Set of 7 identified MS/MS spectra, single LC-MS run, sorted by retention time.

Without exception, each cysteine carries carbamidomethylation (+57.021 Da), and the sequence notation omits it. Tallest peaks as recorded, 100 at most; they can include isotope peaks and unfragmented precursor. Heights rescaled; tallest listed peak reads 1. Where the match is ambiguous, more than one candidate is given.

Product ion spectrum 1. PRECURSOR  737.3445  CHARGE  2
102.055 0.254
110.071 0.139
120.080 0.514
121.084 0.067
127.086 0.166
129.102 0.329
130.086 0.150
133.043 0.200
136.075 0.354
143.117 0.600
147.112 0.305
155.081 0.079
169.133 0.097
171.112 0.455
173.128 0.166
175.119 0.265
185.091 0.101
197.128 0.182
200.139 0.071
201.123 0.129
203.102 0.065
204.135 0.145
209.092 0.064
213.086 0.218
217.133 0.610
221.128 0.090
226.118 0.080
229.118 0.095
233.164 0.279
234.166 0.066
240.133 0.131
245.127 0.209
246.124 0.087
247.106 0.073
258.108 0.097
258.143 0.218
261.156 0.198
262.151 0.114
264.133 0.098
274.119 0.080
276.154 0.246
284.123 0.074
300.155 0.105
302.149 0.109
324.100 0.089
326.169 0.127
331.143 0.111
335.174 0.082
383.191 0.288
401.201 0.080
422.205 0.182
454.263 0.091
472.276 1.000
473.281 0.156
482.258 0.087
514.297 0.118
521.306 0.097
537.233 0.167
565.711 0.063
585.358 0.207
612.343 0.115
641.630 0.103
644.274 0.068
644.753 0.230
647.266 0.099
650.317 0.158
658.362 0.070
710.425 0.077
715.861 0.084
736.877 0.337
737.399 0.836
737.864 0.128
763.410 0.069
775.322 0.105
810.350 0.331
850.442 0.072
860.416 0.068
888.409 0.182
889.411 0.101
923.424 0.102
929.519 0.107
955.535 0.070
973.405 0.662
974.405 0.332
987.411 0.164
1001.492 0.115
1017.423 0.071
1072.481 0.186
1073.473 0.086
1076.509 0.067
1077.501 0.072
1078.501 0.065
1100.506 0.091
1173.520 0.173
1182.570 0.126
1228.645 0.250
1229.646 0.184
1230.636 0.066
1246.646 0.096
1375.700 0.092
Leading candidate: GLETVYCIDSMGK with an M+1 precursor
Assignment confidence: near certain, 99%
Other possibilities: none close
Matched intensity: 32%
Backbone bonds with an ion: 11 of 12
What each peak is: imm. E at 102.055, y_1-18 at 129.102, y_1-17 at 130.086, imm. C(cam) at 133.043, imm. Y at 136.075, a_2 at 143.117, y_1 at 147.112, b_2 at 171.112, y_2 at 204.135, b_3 at 300.155, y_3 at 335.174, b_4-18 at 383.191, b_4 at 401.201, y_4 at 422.205, b_5-18 at 482.258, y_5 at 537.233, y_6 at 650.317, y_7 at 810.350, y_8 at 973.405, y_8 isotope at 974.405, y_9 at 1072.481, y_10 at 1173.520

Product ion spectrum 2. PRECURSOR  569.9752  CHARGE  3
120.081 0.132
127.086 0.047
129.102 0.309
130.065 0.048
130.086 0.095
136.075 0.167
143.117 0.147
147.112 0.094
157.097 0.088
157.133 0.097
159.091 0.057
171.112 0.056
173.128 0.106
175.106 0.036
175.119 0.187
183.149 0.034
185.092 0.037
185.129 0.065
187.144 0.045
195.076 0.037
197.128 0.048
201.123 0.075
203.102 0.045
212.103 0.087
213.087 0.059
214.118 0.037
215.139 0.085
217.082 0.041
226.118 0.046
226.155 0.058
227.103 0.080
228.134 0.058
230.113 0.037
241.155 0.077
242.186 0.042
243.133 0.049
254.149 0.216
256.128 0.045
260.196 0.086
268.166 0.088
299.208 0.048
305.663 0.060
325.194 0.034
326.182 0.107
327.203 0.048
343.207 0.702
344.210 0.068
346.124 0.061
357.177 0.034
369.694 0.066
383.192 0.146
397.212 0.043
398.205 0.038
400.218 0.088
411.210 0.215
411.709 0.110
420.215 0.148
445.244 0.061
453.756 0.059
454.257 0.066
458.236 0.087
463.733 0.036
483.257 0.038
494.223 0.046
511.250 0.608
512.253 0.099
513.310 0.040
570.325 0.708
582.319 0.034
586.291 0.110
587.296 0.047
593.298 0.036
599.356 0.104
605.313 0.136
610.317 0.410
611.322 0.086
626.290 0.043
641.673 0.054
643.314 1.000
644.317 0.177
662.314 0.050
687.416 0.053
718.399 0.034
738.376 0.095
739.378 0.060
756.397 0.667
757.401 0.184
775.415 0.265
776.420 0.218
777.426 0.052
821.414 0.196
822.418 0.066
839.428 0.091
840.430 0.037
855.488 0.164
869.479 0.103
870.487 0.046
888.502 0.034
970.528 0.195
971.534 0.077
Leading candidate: [Delta:H(2)C(2)]-VQEQVQTLLGQDPAR
Assignment confidence: very likely, 90%
Other possibilities: none close
Matched intensity: 57%
Backbone bonds with an ion: 12 of 14
What each peak is: internal LG-28 at 143.117, internal LG at 171.112, y_1 at 175.119, internal DP-28 at 185.092, internal TL-28 at 187.144, internal TL-18 at 197.128, internal QT-18 at 212.103, internal DP at 213.087, internal TL at 215.139, a_2 at 226.155, internal QV at 228.134, internal QT at 230.113, b_2 at 254.149, y_3-17 at 326.182, y_3 at 343.207, y_3 isotope at 344.210, internal EQV at 357.177, y_7-18^2 at 369.694, b_3 at 383.192, y_4 at 458.236, a_4 at 483.257, b_4-17 at 494.223, b_4 at 511.250, b_4 isotope at 512.253, a_5 at 582.319, y_5 at 586.291, y_5 isotope at 587.296, b_5 at 610.317, b_5 isotope at 611.322, y_6-17 at 626.290, y_6 at 643.314, y_6 isotope at 644.317, b_6 at 738.376, b_6 isotope at 739.378, y_7 at 756.397, y_7 isotope at 757.401, b_7-18 at 821.414, b_7-18 isotope at 822.418, b_7 at 839.428, b_7 isotope at 840.430, y_8 at 869.479, y_8 isotope at 870.487, y_9 at 970.528, y_9 isotope at 971.534

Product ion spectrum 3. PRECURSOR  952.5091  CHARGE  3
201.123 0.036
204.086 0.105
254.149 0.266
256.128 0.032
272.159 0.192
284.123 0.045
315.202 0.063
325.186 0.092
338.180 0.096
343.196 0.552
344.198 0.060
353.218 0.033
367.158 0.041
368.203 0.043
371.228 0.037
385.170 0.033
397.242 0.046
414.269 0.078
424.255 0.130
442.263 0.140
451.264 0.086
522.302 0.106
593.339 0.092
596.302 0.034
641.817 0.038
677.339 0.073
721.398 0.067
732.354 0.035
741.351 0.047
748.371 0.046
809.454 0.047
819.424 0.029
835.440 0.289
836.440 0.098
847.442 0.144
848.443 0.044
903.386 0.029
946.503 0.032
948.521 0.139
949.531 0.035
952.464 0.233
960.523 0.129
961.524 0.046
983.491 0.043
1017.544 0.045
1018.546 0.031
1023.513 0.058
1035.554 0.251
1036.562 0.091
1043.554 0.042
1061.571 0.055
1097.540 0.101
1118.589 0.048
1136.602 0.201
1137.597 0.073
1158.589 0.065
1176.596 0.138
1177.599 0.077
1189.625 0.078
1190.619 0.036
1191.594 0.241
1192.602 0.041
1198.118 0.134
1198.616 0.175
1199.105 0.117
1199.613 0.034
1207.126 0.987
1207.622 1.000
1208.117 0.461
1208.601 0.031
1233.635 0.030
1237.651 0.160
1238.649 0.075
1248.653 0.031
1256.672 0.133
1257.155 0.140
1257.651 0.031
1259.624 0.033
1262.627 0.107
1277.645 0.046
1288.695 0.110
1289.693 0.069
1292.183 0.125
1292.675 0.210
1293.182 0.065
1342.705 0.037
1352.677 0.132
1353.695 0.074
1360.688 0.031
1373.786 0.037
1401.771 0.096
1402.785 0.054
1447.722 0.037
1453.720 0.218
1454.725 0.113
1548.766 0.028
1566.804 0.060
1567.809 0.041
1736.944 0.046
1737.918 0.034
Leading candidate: ATVAVPNRPPDAVLTDTTSLNQAALYR with an M+1 precursor
Assignment confidence: near certain, 99%
Other possibilities: none close
Matched intensity: 74%
Backbone bonds with an ion: 20 of 26
From protein: Peroxisomal multifunctional enzyme type 2 (HSD17B4, A0A8C0RXL9)
What each peak is: internal TV at 201.123, b_3-18 at 254.149, b_3 at 272.159, internal PDA at 284.123, a_4 at 315.202, b_4-18 at 325.186, y_2 at 338.180, b_4 at 343.196, b_4 isotope at 344.198, internal PNR at 368.203, internal TVAV at 371.228, a_5 at 414.269, b_5-18 at 424.255, b_5 at 442.263, y_3 at 451.264, y_4 at 522.302, y_5 at 593.339, y_6 at 721.398, b_8 at 809.454, y_7 at 835.440, y_7 isotope at 836.440, precursor-17^3 at 946.503, y_8 at 948.521, y_8 isotope at 949.531, y_9-18 at 1017.544, y_9-18 isotope at 1018.546, y_19^2 at 1023.513, y_9 at 1035.554, y_9 isotope at 1036.562, b_11 at 1118.589, y_10 at 1136.602, y_10 isotope at 1137.597, y_21^2 at 1158.589, b_12 at 1189.625, b_12 isotope at 1190.619, y_22-18^2 at 1198.118, y_22-18^2 isotope at 1198.616, y_22^2 at 1207.126, y_22^2 isotope at 1207.622, y_22^2 2nd isotope at 1208.117, y_11 at 1237.651, y_11 isotope at 1238.649, y_23^2 at 1256.672, b_13 at 1288.695, b_13 isotope at 1289.693, y_24^2 at 1292.183, y_24^2 isotope at 1292.675, y_24^2 2nd isotope at 1293.182, y_12 at 1352.677, a_14 at 1373.786, b_14 at 1401.771, b_14 isotope at 1402.785, y_13 at 1453.720, y_13 isotope at 1454.725, y_14 at 1566.804, y_14 isotope at 1567.809

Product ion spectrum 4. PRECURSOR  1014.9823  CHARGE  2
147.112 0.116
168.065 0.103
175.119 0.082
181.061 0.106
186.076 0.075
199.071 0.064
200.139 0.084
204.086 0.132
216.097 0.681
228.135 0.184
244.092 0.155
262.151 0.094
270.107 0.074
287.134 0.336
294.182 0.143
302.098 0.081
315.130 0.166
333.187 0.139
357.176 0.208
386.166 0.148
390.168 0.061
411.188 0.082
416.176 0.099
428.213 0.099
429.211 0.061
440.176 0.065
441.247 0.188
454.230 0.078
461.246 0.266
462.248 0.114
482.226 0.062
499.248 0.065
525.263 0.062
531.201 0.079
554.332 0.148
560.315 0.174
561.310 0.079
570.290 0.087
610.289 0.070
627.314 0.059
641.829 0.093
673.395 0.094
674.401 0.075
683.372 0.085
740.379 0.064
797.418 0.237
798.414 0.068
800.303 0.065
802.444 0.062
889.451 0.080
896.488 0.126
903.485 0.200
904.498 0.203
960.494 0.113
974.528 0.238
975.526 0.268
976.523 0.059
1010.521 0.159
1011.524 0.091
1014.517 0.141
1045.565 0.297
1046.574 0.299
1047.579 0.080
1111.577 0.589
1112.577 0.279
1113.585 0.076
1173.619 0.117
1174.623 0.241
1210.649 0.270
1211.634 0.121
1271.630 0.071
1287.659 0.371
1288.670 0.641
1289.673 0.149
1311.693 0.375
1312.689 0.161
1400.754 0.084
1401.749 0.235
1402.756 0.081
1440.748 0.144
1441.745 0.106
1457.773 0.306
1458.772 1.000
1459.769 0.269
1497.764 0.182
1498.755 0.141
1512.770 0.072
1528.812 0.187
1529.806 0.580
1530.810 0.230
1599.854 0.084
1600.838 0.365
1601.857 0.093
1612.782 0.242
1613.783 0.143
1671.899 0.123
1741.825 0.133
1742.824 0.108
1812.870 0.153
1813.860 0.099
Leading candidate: SQAEDGETVTNVNELFFK with an M+1 precursor
Assignment confidence: near certain, 99%
Other possibilities: none close
Matched intensity: 38%
Backbone bonds with an ion: 16 of 17
What each peak is: y_1 at 147.112, b_2-17 at 199.071, b_2 at 216.097, b_3-17 at 270.107, b_3 at 287.134, y_2 at 294.182, internal EDG at 302.098, internal NEL at 357.176, b_4 at 416.176, internal TNVN at 429.211, y_3 at 441.247, b_5 at 531.201, y_4 at 554.332, y_5 at 683.372, y_13-18^2 at 740.379, y_6 at 797.418, y_6 isotope at 798.414, b_8-18 at 800.303, y_7 at 896.488, y_8 at 1010.521, y_8 isotope at 1011.524, y_9 at 1111.577, y_9 isotope at 1112.577, y_9 2nd isotope at 1113.585, y_10 at 1210.649, y_11 at 1311.693, y_11 isotope at 1312.689, y_12 at 1440.748, y_12 isotope at 1441.745, y_13 at 1497.764, y_13 isotope at 1498.755, y_14 at 1612.782, y_14 isotope at 1613.783, y_15 at 1741.825, y_15 isotope at 1742.824, y_16 at 1812.870, y_16 isotope at 1813.860

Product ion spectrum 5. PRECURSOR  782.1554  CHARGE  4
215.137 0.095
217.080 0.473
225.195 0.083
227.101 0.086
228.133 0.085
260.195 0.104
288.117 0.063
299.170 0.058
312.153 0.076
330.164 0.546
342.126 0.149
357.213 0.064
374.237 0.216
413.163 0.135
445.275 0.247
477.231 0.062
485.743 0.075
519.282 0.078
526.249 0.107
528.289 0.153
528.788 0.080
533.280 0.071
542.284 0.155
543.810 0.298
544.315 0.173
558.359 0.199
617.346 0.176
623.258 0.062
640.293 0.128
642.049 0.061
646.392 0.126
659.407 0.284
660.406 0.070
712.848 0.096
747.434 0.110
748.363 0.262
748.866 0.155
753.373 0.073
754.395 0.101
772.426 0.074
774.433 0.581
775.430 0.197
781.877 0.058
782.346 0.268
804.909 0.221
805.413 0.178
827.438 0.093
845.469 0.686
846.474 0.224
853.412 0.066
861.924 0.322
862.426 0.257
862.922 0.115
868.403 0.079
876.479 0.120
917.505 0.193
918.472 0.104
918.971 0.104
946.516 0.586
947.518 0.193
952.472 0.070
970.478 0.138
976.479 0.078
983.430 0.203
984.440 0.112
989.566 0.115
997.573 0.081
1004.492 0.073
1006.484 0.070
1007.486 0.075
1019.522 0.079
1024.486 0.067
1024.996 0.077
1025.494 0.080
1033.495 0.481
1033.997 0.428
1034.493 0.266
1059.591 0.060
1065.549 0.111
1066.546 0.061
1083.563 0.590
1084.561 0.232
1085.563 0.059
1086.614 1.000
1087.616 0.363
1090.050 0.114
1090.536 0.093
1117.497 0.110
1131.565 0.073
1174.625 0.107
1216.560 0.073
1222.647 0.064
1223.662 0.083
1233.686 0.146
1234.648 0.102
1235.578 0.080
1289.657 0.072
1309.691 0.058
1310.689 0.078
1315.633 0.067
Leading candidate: KKEPVGDESIPEDALNLDDLTADTLANLK with an M+1 precursor
Assignment confidence: near certain, 99%
Other possibilities: none close
Matched intensity: 66%
Backbone bonds with an ion: 17 of 28
From protein: Serine--tRNA ligase, cytoplasmic (SARS1, A0A8C0N0R0)
What each peak is: internal LT at 215.137, internal ES at 217.080, internal EP at 227.101, internal LN at 228.133, y_2 at 260.195, internal TAD at 288.117, internal ALN at 299.170, internal ESI-18 at 312.153, internal ESI at 330.164, internal PED at 342.126, y_3-17 at 357.213, y_3 at 374.237, internal PEDA at 413.163, y_4 at 445.275, b_9-17^2 at 477.231, b_9^2 at 485.743, internal PEDAL at 526.249, b_10-18^2 at 533.280, b_10^2 at 542.284, y_5 at 558.359, internal PEDALN at 640.293, y_6 at 659.407, y_6 isotope at 660.406, b_13^2 at 712.848, b_14^2 at 748.363, b_14^2 isotope at 748.866, y_7 at 774.433, y_7 isotope at 775.430, b_15^2 at 804.909, b_15^2 isotope at 805.413, y_8 at 845.469, y_8 isotope at 846.474, b_16-17^2 at 853.412, b_16^2 at 861.924, b_16^2 isotope at 862.426, b_16^2 2nd isotope at 862.922, b_17^2 at 918.472, b_17^2 isotope at 918.971, y_9 at 946.516, y_9 isotope at 947.518, b_9-18 at 952.472, b_9 at 970.478, b_19-18^2 at 1024.486, b_19-18^2 isotope at 1024.996, b_19-18^2 2nd isotope at 1025.494, b_19^2 at 1033.495, b_19^2 isotope at 1033.997, b_19^2 2nd isotope at 1034.493, y_10 at 1059.591, b_10-18 at 1065.549, b_10-18 isotope at 1066.546, b_10 at 1083.563, b_10 isotope at 1084.561, b_10 2nd isotope at 1085.563, b_20^2 at 1090.050, b_21-18^2 at 1131.565, y_11 at 1174.625, y_12 at 1289.657

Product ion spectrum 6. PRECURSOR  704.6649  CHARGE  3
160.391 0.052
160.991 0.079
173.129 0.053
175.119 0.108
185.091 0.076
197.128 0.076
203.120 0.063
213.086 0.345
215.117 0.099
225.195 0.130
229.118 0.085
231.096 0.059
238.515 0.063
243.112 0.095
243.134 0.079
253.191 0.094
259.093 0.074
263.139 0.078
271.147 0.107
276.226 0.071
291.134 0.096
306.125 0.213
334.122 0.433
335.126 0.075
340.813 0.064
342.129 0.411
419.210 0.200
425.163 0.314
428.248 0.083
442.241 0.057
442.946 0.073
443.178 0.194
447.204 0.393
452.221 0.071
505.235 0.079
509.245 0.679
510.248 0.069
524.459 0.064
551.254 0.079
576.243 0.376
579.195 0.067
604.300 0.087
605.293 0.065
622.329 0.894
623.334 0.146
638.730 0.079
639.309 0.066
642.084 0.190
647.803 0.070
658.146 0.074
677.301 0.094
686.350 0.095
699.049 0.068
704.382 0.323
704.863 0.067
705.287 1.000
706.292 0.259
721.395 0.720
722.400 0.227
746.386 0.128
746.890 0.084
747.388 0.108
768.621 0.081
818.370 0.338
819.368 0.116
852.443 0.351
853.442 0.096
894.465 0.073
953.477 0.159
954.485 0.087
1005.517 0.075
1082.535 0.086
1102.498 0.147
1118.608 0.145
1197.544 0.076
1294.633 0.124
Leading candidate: [Delta:H(2)C(2)]-CFIEEIPDETMVIGNYR
Assignment confidence: very likely, 90%
Other possibilities: none close
Matched intensity: 58%
Backbone bonds with an ion: 13 of 16
What each peak is: y_1 at 175.119, internal PD-28 at 185.091, internal PD at 213.086, internal ET at 231.096, internal IE at 243.134, internal EE at 259.093, a_2 at 306.125, b_2 at 334.122, b_2 isotope at 335.126, internal PDE at 342.129, a_3 at 419.210, internal PDET at 443.178, b_3 at 447.204, y_3 at 452.221, y_4 at 509.245, y_4 isotope at 510.248, b_4 at 576.243, y_5-17 at 605.293, y_5 at 622.329, y_5 isotope at 623.334, y_11^2 at 647.803, y_6 at 721.395, y_6 isotope at 722.400, b_6 at 818.370, b_6 isotope at 819.368, y_7 at 852.443, y_7 isotope at 853.442, y_8 at 953.477, y_8 isotope at 954.485, y_9 at 1082.535, y_10 at 1197.544, y_11 at 1294.633

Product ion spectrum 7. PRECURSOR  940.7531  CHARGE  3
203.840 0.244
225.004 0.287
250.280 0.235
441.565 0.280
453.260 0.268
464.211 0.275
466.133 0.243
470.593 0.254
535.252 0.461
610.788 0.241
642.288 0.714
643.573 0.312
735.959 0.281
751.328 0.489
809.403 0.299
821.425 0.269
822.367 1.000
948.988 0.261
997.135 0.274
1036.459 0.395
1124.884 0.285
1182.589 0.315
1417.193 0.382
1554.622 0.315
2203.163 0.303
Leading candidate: YSNVVFLEVDVDDCQDVASECEVK with an M+1 precursor
Assignment confidence: very likely, 90%
Other possibilities: none close
Matched intensity: 34%
Backbone bonds with an ion: 6 of 23
What each peak is: b_4 at 464.211, y_4 at 535.252, y_6 at 751.328, y_7 at 822.367, y_9 at 1036.459, y_13 at 1554.622

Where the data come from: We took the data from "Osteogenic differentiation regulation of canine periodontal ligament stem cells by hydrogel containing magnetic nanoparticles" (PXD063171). In terms of species, the sample is from Canis lupus lupus. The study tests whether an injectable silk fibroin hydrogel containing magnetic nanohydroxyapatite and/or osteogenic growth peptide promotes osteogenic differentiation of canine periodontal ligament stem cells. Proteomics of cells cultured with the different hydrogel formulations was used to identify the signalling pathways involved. The sample: material: periodontal ligament stem cells. The digestion used trypsin. Run on Q Exactive.